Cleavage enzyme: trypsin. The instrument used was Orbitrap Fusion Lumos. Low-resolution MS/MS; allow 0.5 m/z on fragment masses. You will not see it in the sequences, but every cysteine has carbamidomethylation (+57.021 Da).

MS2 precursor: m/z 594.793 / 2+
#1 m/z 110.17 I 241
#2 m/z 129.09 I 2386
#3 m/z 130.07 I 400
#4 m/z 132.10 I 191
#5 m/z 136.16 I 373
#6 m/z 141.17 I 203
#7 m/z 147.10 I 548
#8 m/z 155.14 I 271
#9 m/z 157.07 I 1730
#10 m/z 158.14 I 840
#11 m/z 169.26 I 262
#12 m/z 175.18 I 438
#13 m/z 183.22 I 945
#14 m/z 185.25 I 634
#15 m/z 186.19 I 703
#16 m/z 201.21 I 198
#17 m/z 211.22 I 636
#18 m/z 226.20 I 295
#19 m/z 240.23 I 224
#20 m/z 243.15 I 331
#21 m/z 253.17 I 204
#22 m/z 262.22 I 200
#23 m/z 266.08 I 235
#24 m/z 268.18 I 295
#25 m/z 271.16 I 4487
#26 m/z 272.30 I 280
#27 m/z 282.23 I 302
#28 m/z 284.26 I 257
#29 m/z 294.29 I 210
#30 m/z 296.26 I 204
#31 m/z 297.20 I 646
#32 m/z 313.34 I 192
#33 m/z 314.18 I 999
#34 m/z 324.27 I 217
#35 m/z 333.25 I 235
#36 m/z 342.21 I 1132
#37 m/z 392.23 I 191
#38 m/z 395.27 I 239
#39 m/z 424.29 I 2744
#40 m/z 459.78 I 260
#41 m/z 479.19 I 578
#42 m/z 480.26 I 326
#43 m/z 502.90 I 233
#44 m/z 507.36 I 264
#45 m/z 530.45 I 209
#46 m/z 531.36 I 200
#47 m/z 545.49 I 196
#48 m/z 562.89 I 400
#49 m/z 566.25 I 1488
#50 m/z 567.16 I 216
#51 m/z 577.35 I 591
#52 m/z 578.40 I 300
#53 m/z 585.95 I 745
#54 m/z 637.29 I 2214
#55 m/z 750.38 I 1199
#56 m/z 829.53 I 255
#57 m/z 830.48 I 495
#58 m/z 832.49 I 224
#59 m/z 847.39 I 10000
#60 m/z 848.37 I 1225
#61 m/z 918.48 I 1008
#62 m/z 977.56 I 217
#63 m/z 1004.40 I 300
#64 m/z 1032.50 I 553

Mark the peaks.
y1 175.18; y3 392.23; y4 479.19; y5 566.25; y6 637.29; y7 750.38; y8 847.39; y8 2+ 424.29; y9 918.48; y9 2+ 459.78; y10 1032.50; b2 157.07; b3 271.16; b4 342.21; y8-NH3 830.48; b3-H2O 253.17; b4-H2O 324.27; a2 129.09; a3 243.15; a4 314.18; p-H2O 2+ 585.95; y5 isotope 567.16; y8 isotope 848.37

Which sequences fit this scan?
GVNAPLASSCGR, 0.99

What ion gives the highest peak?
What appears at m/z 847.39 is y8, namely the last 8 residues (PLASSCGR), charge 1+.

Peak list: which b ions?
b2, b3 and b4.

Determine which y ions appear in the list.
y1, y3, y4, y5, y6, y7, y8, y9 and y10.

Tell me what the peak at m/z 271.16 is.
The ion at m/z 271.16 is b3, corresponding to the first 3 residues (GVN), charge 1+.